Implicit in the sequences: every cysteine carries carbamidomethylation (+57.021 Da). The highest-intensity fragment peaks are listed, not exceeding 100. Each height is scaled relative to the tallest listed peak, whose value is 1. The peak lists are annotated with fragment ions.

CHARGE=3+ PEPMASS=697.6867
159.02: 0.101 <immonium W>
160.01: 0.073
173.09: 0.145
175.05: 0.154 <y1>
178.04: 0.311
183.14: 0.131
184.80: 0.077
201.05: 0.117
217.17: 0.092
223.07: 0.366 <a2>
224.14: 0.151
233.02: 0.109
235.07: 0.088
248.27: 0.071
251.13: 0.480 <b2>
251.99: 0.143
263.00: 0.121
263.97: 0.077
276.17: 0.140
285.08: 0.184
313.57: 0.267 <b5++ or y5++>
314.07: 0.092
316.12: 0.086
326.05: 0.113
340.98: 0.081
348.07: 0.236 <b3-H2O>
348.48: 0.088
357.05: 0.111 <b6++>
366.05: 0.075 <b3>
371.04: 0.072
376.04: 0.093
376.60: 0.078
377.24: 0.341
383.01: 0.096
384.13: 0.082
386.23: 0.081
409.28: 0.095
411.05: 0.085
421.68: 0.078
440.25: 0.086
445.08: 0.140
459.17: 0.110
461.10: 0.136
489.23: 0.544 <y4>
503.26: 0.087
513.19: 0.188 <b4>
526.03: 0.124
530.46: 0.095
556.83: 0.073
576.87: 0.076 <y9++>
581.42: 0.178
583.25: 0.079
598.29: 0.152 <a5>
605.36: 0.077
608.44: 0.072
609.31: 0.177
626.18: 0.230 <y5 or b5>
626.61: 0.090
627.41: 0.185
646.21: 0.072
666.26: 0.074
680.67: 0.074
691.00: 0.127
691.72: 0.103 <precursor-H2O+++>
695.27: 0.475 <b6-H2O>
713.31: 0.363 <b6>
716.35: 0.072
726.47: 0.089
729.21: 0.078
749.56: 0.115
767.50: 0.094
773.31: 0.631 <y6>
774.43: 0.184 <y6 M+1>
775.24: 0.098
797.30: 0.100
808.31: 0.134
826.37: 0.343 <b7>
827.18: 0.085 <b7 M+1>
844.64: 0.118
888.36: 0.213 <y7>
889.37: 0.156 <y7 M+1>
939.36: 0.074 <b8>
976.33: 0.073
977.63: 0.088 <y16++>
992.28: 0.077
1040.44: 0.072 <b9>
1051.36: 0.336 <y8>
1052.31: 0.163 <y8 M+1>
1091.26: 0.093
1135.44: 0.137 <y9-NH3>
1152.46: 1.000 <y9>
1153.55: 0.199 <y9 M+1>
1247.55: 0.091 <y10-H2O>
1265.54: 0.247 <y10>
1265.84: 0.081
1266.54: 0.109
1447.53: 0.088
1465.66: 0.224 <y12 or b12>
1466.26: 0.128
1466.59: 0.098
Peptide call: HLDFISLLTYDFHGAWR
Probability: 99%
Modifications: none
Chemical formula: C100H139N25O25
Calculated mass: 2090.0374 Da
Share of listed intensity explained: 53%
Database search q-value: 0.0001

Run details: Digestion of the proteins employed trypsin. These are HCD spectra. Fragment masses are of low resolution, good to about 0.5 m/z.